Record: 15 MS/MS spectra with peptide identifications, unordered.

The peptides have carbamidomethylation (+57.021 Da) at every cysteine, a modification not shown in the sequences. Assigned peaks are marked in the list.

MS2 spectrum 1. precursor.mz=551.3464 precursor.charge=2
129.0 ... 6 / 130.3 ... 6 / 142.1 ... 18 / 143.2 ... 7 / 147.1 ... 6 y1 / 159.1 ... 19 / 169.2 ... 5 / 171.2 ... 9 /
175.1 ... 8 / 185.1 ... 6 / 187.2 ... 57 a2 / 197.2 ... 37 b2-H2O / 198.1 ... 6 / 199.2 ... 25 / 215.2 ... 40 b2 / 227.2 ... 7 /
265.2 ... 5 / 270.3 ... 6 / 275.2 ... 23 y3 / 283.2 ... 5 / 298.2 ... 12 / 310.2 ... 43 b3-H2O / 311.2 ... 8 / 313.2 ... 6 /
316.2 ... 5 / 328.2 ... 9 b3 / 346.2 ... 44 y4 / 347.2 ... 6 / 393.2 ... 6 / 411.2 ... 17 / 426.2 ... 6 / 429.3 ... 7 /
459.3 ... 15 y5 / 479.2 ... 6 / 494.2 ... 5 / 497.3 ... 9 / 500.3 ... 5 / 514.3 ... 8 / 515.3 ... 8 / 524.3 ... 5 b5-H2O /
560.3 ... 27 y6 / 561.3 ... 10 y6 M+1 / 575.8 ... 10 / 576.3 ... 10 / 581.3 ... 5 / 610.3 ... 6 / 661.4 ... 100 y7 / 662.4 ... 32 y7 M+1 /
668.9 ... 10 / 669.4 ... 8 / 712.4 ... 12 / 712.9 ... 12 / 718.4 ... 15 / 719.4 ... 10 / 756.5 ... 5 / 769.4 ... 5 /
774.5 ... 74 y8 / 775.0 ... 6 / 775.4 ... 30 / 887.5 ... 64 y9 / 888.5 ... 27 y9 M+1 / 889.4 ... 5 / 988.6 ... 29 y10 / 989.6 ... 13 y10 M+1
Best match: ITLITTIAGAK
Chance of being right: 99%
Theoretical neutral mass: 1100.6805 Da
Neutral mass: 1100.678 Da
Order not shown by the fragments: G9-A10

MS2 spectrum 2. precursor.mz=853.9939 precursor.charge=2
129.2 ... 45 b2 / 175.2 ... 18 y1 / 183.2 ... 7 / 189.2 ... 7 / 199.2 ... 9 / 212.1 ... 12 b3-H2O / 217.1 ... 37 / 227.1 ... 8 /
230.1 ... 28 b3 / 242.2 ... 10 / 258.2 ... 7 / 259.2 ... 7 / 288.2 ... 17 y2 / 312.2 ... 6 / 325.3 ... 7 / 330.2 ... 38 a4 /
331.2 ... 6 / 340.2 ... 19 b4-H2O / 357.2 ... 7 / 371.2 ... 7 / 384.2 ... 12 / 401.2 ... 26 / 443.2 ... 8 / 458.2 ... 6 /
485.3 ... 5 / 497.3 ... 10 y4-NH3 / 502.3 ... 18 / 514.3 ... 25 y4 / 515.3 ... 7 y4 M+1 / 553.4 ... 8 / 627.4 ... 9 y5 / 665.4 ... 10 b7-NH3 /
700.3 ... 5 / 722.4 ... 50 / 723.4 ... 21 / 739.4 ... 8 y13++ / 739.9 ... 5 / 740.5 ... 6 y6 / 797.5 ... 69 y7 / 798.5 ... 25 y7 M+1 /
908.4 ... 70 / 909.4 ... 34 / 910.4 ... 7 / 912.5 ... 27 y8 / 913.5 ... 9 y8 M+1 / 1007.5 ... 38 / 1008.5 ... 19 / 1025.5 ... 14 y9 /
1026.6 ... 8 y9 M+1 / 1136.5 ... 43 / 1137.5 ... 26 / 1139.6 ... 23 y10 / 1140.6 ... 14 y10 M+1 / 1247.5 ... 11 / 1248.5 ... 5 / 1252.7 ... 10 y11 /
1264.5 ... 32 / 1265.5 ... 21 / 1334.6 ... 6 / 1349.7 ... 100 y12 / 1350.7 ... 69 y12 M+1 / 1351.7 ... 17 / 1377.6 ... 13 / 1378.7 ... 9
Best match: GATKPINLDGIIPELR
Chance of being right: 99%
Theoretical neutral mass: 1705.9727 Da
Neutral mass: 1705.973 Da
Order not shown by the fragments: G1-A2, P13-E14

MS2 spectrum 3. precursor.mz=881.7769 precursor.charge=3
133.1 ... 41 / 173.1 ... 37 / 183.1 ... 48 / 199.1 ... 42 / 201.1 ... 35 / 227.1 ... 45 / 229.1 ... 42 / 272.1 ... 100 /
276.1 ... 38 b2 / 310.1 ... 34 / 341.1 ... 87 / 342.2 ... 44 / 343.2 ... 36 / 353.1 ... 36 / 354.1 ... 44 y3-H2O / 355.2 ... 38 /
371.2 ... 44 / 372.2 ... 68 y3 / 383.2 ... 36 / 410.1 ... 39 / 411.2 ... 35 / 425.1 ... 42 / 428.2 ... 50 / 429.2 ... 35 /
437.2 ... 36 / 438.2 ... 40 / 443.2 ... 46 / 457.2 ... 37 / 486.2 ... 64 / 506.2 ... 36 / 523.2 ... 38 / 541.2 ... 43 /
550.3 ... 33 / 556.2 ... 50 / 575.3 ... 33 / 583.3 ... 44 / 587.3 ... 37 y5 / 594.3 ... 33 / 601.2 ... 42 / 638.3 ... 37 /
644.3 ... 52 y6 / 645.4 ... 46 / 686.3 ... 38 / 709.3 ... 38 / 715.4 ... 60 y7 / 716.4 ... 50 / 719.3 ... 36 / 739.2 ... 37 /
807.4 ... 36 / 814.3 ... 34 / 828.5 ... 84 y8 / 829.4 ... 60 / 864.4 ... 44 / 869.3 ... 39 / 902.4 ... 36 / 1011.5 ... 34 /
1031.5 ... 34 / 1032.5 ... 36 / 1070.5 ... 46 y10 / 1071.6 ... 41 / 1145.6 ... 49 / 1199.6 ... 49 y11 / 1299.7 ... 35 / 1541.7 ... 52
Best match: DCSPENSISLEIVEEILAGSKPQK
Chance of being right: 90%
Theoretical neutral mass: 2642.3109 Da
Neutral mass: 2642.309 Da
Order not shown by the fragments: D1-C2, S3-V13, E15-I16, S20-K21, P22-K24

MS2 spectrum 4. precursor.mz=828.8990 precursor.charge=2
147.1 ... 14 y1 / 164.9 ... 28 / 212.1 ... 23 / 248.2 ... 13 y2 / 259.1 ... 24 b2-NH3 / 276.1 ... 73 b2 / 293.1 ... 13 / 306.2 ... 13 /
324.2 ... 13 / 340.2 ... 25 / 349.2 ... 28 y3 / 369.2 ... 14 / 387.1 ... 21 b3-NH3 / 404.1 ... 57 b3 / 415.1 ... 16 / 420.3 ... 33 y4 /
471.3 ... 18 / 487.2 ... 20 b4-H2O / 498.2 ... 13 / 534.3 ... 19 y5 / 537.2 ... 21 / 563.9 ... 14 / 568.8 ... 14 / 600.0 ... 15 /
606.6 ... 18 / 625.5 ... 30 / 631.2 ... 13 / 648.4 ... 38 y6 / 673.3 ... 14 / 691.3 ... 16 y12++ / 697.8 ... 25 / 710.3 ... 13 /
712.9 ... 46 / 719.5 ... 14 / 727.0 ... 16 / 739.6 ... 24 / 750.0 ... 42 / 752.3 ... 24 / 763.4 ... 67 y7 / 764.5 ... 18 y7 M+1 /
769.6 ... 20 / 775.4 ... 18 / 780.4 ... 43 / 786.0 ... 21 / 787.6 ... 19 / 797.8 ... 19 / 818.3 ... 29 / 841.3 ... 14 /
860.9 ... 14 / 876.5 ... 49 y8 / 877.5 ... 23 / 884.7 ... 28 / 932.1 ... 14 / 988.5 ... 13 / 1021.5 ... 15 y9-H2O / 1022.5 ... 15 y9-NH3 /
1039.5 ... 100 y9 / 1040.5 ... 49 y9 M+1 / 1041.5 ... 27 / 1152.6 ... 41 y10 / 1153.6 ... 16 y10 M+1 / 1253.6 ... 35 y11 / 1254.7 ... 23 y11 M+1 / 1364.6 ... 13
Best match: M[Oxidation]QQTIYLDNNATTK
Chance of being right: 99%
Theoretical neutral mass: 1655.7825 Da
Neutral mass: 1655.783 Da
Order not shown by the fragments: M1-Q2

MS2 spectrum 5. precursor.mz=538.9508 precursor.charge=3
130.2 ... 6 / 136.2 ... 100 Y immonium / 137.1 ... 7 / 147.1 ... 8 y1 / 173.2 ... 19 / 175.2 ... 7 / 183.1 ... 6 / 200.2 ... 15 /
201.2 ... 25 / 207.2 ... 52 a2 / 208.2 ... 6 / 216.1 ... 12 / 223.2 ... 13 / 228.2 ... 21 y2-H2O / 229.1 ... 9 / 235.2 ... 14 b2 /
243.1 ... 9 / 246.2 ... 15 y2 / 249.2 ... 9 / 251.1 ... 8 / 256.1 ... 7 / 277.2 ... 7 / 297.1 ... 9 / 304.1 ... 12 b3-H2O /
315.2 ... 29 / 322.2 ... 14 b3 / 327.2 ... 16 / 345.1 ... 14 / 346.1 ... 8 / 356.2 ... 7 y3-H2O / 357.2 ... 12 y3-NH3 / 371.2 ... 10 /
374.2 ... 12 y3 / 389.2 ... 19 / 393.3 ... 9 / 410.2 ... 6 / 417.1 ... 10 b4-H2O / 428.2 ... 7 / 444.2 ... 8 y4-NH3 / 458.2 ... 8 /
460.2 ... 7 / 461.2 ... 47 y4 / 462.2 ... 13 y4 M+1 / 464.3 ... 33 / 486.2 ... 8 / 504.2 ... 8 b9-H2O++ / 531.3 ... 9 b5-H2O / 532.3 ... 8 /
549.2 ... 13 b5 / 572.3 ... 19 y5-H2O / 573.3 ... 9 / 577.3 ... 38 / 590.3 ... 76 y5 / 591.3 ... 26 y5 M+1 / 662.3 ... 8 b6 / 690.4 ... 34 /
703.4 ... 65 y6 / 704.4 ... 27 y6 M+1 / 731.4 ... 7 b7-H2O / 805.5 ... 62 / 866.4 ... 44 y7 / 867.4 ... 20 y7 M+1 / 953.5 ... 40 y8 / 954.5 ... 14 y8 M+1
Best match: AYSLNISYLESQVK
Chance of being right: 99%
Theoretical neutral mass: 1613.8301 Da
Neutral mass: 1613.831 Da
Order not shown by the fragments: A1-Y2, L4-N5

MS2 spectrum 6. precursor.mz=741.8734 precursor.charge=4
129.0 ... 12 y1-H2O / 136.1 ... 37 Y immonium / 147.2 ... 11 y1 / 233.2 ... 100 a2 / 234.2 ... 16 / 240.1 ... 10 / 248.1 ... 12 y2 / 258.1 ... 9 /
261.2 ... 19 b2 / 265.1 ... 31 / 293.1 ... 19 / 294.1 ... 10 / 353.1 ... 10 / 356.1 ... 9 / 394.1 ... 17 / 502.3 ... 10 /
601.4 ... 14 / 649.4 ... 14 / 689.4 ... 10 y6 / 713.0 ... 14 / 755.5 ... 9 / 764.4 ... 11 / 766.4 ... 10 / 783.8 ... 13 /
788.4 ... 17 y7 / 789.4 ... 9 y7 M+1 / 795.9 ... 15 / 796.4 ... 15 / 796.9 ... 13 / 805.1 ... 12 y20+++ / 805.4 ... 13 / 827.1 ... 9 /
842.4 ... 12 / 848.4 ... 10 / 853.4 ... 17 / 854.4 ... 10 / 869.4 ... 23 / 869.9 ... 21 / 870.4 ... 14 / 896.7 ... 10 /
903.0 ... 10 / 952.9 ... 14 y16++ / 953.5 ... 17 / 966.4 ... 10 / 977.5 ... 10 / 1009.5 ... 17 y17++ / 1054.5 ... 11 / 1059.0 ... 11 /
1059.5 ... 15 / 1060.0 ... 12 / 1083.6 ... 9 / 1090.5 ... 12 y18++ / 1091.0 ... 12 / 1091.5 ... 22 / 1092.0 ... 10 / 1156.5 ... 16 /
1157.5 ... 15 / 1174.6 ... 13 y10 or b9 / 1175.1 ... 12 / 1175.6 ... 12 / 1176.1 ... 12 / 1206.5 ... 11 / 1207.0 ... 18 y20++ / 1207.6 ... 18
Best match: FIYETMYILRPDM[Oxidation]TEEKVEQAITK
Chance of being right: 85%
Also possible: FIYETM[Oxidation]YILRPDMTEEKVEQAITK, 5%
The doubt is over which residue is modified.
Theoretical neutral mass: 2963.4660 Da
Neutral mass: 2963.464 Da
Order not shown by the fragments: F1-I2, Y3-E4, T5-M6, L9-K17, E19-I22

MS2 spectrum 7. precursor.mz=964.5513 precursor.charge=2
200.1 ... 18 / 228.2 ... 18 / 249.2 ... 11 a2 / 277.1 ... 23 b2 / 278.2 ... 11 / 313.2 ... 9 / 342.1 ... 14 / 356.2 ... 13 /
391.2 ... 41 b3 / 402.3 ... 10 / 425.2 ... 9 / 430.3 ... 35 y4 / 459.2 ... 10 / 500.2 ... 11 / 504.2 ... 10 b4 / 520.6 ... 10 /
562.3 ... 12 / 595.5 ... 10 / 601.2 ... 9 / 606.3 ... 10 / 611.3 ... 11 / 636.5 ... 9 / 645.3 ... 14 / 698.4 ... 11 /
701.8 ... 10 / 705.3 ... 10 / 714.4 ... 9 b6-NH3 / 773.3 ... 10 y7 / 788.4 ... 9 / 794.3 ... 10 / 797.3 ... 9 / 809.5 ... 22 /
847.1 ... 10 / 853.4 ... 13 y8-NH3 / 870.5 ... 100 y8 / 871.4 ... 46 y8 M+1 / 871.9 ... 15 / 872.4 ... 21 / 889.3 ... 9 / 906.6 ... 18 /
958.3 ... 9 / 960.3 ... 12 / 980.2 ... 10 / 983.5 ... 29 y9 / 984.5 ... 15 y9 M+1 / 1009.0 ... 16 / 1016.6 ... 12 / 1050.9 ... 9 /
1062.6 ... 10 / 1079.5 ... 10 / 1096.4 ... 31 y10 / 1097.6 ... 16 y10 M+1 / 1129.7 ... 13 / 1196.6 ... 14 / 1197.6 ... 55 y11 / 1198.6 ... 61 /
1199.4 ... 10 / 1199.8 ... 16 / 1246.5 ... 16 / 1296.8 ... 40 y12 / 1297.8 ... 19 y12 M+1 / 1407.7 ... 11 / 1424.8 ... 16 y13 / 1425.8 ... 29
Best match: IYNLQVTIIPTNKPTGR
Chance of being right: 99%
Theoretical neutral mass: 1927.0891 Da
Neutral mass: 1927.088 Da
Order not shown by the fragments: I1-Y2, T11-K13, P14-R17

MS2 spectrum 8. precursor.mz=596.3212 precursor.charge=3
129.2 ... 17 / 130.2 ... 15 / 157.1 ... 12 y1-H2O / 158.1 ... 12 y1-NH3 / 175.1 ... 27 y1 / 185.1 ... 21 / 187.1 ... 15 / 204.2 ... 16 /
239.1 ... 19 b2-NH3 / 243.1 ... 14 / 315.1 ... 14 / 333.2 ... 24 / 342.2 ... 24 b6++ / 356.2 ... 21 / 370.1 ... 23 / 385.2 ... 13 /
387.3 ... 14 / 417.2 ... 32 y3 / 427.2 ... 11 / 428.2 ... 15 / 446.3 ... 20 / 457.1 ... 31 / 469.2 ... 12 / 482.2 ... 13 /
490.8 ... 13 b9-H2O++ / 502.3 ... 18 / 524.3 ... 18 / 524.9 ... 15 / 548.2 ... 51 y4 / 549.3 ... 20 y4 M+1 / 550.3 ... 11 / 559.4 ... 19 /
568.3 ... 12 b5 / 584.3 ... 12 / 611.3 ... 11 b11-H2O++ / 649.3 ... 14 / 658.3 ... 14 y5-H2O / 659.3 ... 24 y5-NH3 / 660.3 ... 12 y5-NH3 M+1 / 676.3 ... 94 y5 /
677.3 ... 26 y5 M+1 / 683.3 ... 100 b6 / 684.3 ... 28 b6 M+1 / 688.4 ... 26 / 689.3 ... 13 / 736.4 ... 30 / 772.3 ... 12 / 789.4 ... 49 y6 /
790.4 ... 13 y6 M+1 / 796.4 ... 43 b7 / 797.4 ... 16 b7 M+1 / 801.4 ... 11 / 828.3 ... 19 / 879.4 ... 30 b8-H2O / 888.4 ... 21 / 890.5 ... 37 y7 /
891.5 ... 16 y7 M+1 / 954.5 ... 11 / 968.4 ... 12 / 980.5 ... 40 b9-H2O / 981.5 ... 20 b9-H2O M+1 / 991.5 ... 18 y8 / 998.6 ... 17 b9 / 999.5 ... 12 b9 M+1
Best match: VRPQSDLTTIQMLER
Chance of being right: 99%
Theoretical neutral mass: 1785.9407 Da
Neutral mass: 1785.942 Da
Order not shown by the fragments: V1-S5, L13-E14

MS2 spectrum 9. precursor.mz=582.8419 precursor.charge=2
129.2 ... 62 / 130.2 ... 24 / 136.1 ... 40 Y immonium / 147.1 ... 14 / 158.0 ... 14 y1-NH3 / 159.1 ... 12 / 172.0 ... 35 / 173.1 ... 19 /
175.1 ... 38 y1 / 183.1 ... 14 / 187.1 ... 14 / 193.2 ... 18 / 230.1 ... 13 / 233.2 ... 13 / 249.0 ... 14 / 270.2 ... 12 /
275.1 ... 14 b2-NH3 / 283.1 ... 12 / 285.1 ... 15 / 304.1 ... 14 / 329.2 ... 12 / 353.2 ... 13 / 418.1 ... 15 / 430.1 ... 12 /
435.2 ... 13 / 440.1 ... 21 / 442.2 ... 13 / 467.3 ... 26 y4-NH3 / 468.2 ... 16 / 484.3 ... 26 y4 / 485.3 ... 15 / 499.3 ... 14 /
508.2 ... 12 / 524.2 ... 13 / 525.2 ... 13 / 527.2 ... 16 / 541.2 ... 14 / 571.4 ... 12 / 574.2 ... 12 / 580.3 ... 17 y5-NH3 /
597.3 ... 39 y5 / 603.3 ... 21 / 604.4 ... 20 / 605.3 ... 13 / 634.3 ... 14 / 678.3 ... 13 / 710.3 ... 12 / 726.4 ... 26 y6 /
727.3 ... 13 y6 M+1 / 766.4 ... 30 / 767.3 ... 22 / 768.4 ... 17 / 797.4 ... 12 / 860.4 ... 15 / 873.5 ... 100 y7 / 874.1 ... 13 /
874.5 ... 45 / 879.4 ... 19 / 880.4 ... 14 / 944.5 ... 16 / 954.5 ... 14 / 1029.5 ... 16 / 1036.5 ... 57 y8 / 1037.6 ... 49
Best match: KYFEIPLVR
Chance of being right: 99%
Theoretical neutral mass: 1163.6703 Da
Neutral mass: 1163.669 Da
Order not shown by the fragments: P6-V8

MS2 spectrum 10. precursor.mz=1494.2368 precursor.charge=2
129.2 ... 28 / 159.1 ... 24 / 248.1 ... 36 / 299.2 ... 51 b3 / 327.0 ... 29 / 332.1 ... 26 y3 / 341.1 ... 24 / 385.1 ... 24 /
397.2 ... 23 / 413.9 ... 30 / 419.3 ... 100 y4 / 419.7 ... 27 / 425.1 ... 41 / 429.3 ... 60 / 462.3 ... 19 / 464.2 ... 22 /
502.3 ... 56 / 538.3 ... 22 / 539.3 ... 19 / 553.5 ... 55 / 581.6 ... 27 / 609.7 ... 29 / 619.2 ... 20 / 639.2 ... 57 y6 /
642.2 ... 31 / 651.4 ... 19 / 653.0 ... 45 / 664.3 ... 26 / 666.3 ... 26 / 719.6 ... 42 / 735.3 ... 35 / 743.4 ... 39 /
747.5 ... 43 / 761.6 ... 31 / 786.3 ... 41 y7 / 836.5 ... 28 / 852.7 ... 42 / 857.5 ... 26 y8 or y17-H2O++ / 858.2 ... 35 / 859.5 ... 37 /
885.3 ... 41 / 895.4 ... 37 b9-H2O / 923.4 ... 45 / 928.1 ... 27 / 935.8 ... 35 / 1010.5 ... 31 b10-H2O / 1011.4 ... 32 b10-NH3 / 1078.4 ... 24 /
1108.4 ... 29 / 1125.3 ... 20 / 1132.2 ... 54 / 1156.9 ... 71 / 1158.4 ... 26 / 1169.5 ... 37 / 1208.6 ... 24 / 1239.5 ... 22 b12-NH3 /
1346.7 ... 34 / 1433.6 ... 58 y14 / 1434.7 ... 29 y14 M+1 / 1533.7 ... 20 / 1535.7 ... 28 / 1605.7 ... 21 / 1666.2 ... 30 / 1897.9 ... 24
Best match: NAIIVDESADLDQAVAGVVYSAFGYSGQK
Chance of being right: 90%
Theoretical neutral mass: 2986.4560 Da
Neutral mass: 2986.459 Da
Order not shown by the fragments: N1-I3, I4-V15, A16-A22, G24-Y25, G27-K29

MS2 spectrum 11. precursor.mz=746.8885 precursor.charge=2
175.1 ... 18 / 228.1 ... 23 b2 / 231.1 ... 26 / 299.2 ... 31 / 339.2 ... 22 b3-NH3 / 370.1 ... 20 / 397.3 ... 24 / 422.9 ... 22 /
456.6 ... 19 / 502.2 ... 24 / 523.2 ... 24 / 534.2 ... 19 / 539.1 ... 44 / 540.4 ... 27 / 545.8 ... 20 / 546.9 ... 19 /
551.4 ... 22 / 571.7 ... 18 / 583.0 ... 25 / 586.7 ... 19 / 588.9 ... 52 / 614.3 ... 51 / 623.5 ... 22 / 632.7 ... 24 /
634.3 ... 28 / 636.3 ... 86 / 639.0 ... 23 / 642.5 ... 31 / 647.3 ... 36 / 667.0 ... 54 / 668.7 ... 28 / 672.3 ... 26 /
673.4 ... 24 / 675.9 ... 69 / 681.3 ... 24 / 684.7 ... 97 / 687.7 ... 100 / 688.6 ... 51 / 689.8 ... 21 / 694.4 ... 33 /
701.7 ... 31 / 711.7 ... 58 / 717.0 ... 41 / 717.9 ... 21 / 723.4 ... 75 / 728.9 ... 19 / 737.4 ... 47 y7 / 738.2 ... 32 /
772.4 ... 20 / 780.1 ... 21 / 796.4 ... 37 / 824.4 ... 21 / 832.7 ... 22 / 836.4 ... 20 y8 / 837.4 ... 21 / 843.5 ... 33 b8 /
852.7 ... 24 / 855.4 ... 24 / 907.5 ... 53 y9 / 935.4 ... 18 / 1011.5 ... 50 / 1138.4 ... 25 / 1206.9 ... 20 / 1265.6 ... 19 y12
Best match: LNQTEAVSM[Oxidation]ATAIK
Chance of being right: 90%
Theoretical neutral mass: 1491.7603 Da
Neutral mass: 1491.762 Da
Order not shown by the fragments: L1-N2, Q3-E5, M9-K14

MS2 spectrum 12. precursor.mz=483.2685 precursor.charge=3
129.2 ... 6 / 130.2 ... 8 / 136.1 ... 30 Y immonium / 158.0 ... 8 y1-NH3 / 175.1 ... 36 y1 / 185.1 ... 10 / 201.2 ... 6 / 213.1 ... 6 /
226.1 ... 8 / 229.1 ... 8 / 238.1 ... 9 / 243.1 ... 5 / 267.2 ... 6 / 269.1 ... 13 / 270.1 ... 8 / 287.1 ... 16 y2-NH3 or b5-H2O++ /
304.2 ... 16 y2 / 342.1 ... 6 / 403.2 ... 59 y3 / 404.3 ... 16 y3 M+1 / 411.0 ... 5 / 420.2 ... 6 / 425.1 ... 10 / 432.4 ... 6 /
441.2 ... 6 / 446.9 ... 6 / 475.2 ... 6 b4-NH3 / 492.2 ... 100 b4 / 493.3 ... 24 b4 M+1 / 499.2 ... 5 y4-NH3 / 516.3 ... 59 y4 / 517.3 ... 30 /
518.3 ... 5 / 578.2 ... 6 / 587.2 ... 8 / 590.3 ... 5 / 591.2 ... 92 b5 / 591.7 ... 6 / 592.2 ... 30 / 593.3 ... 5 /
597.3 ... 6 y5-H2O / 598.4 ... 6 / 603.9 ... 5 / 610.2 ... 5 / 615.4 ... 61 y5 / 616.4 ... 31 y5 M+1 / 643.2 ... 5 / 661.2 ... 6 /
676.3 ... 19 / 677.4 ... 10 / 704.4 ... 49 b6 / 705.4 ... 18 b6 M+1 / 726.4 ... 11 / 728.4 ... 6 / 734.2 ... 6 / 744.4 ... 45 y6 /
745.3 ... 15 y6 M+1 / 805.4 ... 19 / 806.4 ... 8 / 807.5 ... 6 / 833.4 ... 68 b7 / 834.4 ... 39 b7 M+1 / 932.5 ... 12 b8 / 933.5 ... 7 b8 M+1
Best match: RYGDVLEVIVER
Chance of being right: 99%
Theoretical neutral mass: 1446.7831 Da
Neutral mass: 1446.784 Da
Order not shown by the fragments: R1-D4

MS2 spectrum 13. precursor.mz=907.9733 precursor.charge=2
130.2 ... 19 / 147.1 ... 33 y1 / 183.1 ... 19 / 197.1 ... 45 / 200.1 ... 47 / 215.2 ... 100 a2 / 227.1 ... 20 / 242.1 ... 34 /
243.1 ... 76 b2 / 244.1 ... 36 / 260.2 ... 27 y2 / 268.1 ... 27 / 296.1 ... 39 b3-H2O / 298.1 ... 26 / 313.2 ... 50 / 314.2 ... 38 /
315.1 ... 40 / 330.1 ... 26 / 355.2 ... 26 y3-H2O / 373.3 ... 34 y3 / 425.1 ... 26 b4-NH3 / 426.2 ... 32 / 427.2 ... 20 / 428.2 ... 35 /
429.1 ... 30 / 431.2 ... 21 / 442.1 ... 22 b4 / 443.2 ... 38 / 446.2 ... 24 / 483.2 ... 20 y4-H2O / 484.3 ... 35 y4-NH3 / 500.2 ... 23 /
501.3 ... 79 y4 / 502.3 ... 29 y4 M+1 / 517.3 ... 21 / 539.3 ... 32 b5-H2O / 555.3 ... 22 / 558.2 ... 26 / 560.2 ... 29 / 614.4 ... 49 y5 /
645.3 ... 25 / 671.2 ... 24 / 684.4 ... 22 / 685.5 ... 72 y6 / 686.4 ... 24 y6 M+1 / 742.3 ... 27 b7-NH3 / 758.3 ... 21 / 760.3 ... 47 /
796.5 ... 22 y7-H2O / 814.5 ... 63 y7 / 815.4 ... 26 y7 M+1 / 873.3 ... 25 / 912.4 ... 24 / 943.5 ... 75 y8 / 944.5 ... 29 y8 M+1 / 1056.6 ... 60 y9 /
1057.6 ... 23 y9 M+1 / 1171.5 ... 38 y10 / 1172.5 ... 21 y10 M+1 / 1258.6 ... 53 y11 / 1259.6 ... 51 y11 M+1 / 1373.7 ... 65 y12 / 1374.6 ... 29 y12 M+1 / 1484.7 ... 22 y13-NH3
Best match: ELAQDSDLEEAIQLIK
Chance of being right: 99%
Theoretical neutral mass: 1813.9309 Da
Neutral mass: 1813.932 Da
Order not shown by the fragments: E1-L2, A3-Q4

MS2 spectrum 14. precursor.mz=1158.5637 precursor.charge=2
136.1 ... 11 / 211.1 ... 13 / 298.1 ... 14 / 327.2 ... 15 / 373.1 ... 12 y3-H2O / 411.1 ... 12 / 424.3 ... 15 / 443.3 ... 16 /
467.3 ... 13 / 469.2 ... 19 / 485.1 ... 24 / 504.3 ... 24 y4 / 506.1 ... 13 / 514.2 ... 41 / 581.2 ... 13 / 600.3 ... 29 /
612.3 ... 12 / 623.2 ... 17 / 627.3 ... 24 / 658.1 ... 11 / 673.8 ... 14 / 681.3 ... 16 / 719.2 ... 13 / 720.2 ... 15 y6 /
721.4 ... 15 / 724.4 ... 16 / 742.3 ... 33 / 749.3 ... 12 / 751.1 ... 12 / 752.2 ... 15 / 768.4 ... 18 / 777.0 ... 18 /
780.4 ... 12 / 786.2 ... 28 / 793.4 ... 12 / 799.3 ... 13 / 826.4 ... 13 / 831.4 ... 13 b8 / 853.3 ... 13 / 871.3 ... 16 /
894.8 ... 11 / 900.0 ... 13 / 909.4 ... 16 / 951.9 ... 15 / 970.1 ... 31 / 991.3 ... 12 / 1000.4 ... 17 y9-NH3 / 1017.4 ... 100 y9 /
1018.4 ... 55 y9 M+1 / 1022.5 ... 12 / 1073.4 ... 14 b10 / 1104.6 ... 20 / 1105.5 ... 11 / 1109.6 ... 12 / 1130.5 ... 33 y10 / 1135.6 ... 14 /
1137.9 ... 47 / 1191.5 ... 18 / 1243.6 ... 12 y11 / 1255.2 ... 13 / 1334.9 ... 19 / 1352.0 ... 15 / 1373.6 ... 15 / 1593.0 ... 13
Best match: TSVNSDNLNQIIPEATDLDEK
Chance of being right: 90%
Theoretical neutral mass: 2315.1129 Da
Neutral mass: 2315.113 Da
Order not shown by the fragments: T1-L8, N9-Q10, P13-A15, T16-D17, L18-K21

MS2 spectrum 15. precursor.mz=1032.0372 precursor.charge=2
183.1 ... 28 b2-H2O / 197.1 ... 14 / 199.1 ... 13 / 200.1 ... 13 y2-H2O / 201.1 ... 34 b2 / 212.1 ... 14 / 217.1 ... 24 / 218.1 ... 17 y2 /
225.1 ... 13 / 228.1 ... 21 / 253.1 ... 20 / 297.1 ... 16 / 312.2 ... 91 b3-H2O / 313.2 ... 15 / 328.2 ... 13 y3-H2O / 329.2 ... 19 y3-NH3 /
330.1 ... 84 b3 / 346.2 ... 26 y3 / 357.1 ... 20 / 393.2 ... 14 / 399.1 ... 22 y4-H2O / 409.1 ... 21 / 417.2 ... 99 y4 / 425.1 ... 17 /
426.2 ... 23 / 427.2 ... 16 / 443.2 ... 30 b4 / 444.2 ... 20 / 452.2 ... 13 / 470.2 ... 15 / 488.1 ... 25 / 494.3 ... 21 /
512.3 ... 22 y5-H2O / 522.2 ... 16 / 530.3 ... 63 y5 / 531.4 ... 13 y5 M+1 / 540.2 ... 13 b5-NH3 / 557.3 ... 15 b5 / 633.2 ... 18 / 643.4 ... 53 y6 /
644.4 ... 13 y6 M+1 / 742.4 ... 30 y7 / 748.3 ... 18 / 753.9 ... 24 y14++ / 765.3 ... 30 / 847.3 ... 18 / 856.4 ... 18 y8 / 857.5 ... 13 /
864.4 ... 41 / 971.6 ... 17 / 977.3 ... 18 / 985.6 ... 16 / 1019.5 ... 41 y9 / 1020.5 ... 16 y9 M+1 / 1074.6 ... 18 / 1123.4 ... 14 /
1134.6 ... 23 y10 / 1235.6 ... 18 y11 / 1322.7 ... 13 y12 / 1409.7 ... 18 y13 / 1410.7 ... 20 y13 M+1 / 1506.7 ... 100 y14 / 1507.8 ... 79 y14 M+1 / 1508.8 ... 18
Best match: LSELNPSSTDYNVLLAQAK
Chance of being right: 99%
Theoretical neutral mass: 2062.0582 Da
Neutral mass: 2062.060 Da
Order not shown by the fragments: L1-S2, A18-K19

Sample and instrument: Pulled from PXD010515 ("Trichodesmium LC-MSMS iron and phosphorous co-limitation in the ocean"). The sample was obtained from Trichodesmium erythraeum IMS101. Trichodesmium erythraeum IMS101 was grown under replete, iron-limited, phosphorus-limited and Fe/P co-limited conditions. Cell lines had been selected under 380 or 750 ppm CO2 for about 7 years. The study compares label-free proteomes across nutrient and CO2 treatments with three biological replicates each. Recorded for this sample: strain: IMS101. The enzyme used for digestion was trypsin. The instrument used was Orbitrap Fusion. Fragment tolerance: 0.5 m/z.